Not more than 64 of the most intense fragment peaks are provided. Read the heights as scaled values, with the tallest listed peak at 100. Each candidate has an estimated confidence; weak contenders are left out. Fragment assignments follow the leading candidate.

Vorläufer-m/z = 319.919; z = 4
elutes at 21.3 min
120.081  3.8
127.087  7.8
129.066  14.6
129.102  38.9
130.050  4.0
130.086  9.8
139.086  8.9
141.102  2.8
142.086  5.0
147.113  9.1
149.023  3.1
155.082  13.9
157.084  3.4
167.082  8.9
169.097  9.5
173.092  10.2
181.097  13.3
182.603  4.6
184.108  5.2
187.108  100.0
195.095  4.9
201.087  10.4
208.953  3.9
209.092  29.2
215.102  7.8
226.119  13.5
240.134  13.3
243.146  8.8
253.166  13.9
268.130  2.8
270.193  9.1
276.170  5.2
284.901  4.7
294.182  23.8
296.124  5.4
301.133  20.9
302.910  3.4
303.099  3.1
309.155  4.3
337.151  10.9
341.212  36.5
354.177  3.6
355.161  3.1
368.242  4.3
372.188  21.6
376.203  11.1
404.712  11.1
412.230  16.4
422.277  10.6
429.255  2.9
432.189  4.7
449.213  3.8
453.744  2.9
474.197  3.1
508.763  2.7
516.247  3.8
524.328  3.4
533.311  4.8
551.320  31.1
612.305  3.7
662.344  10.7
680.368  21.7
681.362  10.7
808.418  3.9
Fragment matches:
* 120.081 = imm. F
* 129.102 = y1-18
* 130.086 = y1-17
* 147.113 = y1
* 226.119 = b2-17
* 243.146 = b2
* 276.170 = y2-18
* 294.182 = y2
* 354.177 = b3-18
* 355.161 = b3-17
* 372.188 = b3
* 376.203 = y6^2
* 404.712 = y7^2
* 422.277 = y3
* 508.763 = y9-18^2
* 533.311 = y4-18
* 551.320 = y4
* 662.344 = y5-18
* 680.368 = y5
* 808.418 = y7
Peptide: NKEPGAEEKFK
Certainty: secure, 99%
Other possibilities: nothing close
Modifications: none; Elemental formula: C56H89N15O19; Bond coverage: 9 of 10; Residues whose order the peaks leave open: N1-K2

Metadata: The sample was obtained from Homo sapiens. The digestion used trypsin. Fragmentation: HCD.